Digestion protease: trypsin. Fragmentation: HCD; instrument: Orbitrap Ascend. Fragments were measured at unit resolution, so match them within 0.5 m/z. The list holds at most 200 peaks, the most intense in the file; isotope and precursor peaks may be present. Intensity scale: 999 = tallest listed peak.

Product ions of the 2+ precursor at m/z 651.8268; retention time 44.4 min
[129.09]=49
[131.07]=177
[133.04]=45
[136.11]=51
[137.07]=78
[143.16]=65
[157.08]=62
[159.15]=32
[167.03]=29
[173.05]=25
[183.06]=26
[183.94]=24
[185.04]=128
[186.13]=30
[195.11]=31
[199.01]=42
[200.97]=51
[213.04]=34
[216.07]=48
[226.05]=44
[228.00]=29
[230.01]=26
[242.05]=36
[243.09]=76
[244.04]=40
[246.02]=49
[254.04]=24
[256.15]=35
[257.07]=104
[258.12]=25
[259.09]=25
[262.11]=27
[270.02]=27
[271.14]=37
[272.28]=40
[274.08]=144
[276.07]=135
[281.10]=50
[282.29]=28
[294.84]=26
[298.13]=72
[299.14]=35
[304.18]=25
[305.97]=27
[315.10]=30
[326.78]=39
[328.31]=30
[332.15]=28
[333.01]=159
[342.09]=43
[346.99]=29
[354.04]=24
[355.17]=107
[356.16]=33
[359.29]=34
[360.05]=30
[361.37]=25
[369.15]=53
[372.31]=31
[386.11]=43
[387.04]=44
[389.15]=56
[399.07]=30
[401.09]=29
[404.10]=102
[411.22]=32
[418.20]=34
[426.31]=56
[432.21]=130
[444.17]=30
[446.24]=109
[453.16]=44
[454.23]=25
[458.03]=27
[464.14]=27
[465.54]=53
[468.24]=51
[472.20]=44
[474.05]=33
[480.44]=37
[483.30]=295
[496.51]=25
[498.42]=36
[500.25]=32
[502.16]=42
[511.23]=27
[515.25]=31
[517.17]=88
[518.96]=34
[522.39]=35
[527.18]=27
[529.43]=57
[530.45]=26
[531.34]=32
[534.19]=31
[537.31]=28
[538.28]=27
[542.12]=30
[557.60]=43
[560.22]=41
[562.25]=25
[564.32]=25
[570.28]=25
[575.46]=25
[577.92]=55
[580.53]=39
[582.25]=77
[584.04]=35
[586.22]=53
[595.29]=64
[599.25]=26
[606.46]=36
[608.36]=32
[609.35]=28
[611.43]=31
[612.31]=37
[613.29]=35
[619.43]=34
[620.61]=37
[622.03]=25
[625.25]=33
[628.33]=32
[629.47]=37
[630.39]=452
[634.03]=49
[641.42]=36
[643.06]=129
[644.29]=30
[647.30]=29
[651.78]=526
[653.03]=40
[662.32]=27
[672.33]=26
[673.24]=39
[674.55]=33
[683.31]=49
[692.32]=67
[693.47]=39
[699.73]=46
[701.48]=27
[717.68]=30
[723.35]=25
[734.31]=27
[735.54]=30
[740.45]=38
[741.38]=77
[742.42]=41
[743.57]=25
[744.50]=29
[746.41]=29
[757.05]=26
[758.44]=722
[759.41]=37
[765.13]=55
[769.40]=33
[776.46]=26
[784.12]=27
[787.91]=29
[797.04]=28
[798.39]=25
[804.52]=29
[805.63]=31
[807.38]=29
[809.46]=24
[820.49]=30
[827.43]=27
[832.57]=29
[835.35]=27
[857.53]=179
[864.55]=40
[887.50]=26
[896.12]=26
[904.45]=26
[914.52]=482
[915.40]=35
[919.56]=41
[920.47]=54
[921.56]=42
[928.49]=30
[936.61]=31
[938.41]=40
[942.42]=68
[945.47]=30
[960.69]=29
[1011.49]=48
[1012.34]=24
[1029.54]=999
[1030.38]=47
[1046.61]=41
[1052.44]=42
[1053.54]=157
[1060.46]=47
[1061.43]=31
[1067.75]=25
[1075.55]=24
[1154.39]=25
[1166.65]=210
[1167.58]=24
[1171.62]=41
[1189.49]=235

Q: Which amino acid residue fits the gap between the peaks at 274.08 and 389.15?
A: The residue mass of aspartate (D) is 115.03, which matches the gap of 115.07.

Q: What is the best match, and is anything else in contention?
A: IC(+57.02)DGVQFGAGIR(+10.01)
Conf.: confident

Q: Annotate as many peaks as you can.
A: y1+ (185.04), b2-H2O+ (256.15), b2-NH3+ (257.07), b2+ (274.08), y2+ (298.13), y3+ (355.17), y3+ M+1 (356.16), b3+ (389.15), a4+ (418.20), y4+ (426.31), b4+ (446.24), y5+ (483.30), a5+ (517.17), y6+ (630.39), parent-H2O++ (643.06), y7+ (758.44), y7+ M+1 (759.41), y8+ (857.53), y9+ (914.52), y9+ M+1 (915.40), y10+ (1029.54), y10+ M+1 (1030.38), y11+ (1189.49)

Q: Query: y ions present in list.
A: y1, y2, y3, y4, y5, y6, y7, y8, y9, y10 and y11.

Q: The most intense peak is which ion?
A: What appears at m/z 1029.54 is y10+, namely the last 10 residues (DGVQFGAGIR), charge 1+.

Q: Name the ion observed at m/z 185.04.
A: Ion y1+ is the peak at m/z 185.04: the last residue (R), charge 1+.

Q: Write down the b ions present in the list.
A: b2, b3 and b4.